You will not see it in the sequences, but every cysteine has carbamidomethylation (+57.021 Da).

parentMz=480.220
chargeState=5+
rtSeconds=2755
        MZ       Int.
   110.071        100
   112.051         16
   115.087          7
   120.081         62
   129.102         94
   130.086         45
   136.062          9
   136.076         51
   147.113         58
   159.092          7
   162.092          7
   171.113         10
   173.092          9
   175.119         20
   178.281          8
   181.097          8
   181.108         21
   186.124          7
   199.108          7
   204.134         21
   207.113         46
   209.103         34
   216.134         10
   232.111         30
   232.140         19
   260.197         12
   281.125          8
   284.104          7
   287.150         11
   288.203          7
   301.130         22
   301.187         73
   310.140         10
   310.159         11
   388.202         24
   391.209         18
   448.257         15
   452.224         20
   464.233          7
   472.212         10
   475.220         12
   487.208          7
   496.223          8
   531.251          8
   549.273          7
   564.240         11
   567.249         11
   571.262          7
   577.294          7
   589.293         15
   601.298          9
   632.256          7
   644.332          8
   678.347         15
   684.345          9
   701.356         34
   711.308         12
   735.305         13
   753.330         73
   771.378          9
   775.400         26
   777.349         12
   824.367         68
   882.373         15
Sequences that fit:
1) SFRYEDGNHEDGSKPTEFPGK (confidence 0.90)
Mods: none; Theoretical neutral mass: 2396.0669 Da; Cleavages seen: 8 of 20; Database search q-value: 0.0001; Organism: Mus musculus; Measured neutral mass: 2396.064 Da; Order not shown by the fragments: S1-R3, Y4-K14
Fragment annotation: y1 147.113; y2 204.134; y3 301.187; y4 448.257; y5 577.294; y6 678.347; y7 775.400; y7 2+ 388.202; b3 391.209; y1-H2O 129.102; y1-NH3 130.086; y2-H2O 186.124; a2 207.113; PT-CO internal 171.113; PT-H2O internal 181.097; PT internal 199.108; SK internal 216.134; PTEF internal 475.220; RYED internal 564.240; immonium H 110.071; immonium F 120.081; immonium Y 136.076

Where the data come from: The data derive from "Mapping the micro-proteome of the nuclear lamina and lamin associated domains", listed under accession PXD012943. The sample under study is from Mus musculus. Digest: trypsin. Run on LTQ Orbitrap, fragmented with HCD.